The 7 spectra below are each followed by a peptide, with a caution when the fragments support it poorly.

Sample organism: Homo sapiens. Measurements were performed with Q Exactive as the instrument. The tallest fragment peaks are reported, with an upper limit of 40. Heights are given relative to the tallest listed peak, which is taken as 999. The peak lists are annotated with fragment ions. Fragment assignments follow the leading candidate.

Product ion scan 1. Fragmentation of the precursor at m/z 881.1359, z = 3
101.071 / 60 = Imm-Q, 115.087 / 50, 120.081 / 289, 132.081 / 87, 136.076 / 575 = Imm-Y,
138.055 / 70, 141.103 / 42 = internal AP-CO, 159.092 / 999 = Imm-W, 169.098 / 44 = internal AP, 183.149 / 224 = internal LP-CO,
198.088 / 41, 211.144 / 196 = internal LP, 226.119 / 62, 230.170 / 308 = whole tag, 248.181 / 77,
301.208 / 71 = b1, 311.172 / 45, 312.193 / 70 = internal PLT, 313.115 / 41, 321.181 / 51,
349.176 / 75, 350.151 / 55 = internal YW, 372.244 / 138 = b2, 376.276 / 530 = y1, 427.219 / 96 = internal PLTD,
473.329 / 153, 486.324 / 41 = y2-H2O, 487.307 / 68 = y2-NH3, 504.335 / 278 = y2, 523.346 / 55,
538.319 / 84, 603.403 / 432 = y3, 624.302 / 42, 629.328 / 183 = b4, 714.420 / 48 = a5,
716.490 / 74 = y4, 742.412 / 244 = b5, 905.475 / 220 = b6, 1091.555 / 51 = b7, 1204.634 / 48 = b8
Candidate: [TMT6plex]-AAPC[Carbamidomethyl]IYWLPLTDS[Phospho]QIVQK[TMT6plex]
Assignment confidence: 0.60
Could also be: [TMT6plex]-AAPC[Carbamidomethyl]IYWLPLT[Phospho]DSQIVQK[TMT6plex], probability 0.40
The site of the modification is ambiguous.
Source protein: Apoptotic chromatin condensation inducer in the nucleus (ACIN1, Q9UKV3)
Measured neutral mass: 2640.386 Da

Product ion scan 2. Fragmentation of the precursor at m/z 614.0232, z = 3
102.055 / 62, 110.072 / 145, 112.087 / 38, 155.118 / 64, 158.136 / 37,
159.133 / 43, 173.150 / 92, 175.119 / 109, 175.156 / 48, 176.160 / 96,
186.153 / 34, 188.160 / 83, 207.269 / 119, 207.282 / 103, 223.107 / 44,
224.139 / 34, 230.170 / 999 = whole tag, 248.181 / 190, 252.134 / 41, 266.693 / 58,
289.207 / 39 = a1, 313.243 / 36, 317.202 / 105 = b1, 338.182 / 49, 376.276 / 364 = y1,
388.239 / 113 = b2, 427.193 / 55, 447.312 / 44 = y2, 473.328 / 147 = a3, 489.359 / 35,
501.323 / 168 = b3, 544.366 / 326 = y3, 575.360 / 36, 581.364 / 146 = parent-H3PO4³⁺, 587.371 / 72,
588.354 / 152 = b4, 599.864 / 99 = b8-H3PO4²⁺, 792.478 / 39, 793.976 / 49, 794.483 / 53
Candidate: [TMT6plex]-SALSPSK[TMT6plex]S[Phospho]PAK[TMT6plex]
Assignment confidence: 0.80
Could also be: [TMT6plex]-SALSPS[Phospho]K[TMT6plex]SPAK[TMT6plex], probability 0.15
The site of the modification is ambiguous.
Measured neutral mass: 1839.048 Da

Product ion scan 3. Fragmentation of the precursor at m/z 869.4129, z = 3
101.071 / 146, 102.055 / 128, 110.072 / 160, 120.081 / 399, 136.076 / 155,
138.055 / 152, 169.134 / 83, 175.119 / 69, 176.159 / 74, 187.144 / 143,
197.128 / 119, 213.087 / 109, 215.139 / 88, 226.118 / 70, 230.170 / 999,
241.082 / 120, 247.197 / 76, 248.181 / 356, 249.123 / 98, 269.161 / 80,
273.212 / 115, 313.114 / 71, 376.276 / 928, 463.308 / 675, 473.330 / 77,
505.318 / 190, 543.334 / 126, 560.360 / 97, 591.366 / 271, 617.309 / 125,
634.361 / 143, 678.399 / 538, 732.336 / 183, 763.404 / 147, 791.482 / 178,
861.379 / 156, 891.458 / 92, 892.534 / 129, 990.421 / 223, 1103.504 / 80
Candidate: not identified
Measured neutral mass: 2605.217 Da

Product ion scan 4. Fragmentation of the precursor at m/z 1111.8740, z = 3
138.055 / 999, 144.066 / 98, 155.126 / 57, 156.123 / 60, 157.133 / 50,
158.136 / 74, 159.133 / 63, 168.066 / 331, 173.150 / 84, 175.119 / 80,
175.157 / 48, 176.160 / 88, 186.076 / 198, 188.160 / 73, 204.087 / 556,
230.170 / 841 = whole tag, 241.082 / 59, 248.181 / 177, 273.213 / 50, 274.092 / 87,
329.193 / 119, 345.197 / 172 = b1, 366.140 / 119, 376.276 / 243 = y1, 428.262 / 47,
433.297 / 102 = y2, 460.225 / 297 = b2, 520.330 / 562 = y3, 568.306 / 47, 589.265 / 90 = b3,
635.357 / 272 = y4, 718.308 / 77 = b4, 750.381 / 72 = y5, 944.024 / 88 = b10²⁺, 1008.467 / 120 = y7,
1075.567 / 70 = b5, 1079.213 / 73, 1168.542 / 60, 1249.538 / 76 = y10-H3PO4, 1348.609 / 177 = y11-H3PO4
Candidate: [TMT6plex]-DDEEK[TMT6plex]PK[TMT6plex]IEDVGS[Phospho]DEEDDSGK[TMT6plex] as its M+1 isotope
Assignment confidence: 0.99
Could also be: none
Cleavages seen: 12 of 20
Measured neutral mass: 3332.600 Da (M+1 peak)
Order not fixed by the main ion series: P6-D10, V11-D14

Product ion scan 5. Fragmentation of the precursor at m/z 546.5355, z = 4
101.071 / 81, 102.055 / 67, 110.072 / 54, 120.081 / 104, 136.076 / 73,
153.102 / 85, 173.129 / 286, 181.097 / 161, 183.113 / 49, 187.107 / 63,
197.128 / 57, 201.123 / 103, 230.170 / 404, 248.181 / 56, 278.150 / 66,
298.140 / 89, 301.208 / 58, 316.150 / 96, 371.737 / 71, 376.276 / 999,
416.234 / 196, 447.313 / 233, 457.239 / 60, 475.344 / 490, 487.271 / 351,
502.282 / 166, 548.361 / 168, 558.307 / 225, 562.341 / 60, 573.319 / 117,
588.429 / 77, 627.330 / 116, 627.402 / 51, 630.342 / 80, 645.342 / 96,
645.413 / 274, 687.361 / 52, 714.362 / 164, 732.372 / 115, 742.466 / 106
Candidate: no confident match
Measured neutral mass: 2182.113 Da

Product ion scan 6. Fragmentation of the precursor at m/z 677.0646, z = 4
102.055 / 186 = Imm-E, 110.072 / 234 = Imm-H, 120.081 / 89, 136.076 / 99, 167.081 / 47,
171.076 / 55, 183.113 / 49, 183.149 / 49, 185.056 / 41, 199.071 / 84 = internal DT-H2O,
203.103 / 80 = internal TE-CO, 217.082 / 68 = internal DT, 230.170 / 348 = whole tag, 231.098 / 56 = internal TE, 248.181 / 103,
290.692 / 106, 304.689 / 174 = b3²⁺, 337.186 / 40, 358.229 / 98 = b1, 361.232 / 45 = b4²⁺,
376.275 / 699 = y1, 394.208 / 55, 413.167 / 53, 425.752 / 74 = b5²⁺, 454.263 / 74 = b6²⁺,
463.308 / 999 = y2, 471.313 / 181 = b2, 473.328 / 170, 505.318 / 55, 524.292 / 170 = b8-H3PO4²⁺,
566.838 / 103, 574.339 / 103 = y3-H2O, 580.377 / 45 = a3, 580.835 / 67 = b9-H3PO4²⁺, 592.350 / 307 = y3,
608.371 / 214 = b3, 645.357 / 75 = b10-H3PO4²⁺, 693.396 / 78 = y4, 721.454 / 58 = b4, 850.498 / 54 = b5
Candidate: [TMT6plex]-QLHLEGAS[Phospho]LELS[Phospho]DDDTESK[TMT6plex]
Assignment confidence: 0.95
Could also be: none
Cleavages seen: 10 of 18
Source protein: Myosin-10 (MYH10, P35580)
Measured neutral mass: 2704.229 Da
Order not fixed by the main ion series: A7-D15

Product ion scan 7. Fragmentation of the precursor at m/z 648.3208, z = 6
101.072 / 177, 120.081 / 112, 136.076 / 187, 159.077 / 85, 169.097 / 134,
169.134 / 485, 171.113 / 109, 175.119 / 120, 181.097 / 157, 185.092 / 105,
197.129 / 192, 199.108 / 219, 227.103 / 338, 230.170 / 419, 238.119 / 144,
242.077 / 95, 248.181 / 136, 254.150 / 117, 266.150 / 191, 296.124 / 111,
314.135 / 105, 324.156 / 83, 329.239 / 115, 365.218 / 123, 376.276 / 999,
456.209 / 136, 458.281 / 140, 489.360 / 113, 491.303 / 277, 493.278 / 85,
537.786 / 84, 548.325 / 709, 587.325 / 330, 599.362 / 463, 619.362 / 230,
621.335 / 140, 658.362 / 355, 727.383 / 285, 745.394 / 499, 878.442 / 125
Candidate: not identified
Measured neutral mass: 3883.881 Da